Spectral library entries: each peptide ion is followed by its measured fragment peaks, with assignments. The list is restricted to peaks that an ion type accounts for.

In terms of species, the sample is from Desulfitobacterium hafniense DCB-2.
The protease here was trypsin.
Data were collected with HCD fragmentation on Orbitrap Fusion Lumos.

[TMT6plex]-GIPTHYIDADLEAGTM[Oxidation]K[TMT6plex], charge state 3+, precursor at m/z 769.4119
110.072 89 imm. H
136.076 30 imm. Y
230.171 27 whole tag
249.160 10 int. YI-CO
273.135 4 int. HY-CO
277.156 4 int. YI
287.193 12 b1
301.130 6 int. HY
302.099 6 int. DAD
359.217 22 b5-H2O++
368.223 79 b5++
372.282 19 a2
376.277 23 y1
392.183 4 int. YID
400.277 53 b2
415.183 3 int. IDAD
449.755 44 b6++
459.315 17 y2-CH4SO
497.331 4 b3
506.297 9 b7++
523.313 6 y2
529.243 4 int. HYID
560.363 11 y3-CH4SO
563.810 33 b8++
570.384 14 a4
580.368 36 b4-H2O
598.379 100 b4
599.330 3 b9++
599.831 4 b9++ M+1
617.384 35 y4-CH4SO
624.360 4 y3
656.843 39 b10++
681.383 12 y4
688.422 39 y5-CH4SO
707.442 16 a5
735.438 38 b5
752.420 11 y5
817.465 23 y6-CH4SO
870.506 4 a6
881.464 6 y6
898.503 6 b6
930.549 14 y7-CH4SO
1045.575 10 y8-CH4SO
1116.613 7 y9-CH4SO
1231.640 11 y10-CH4SO
1312.678 4 b10
1344.725 5 y11-CH4SO
Match confidence: 0.99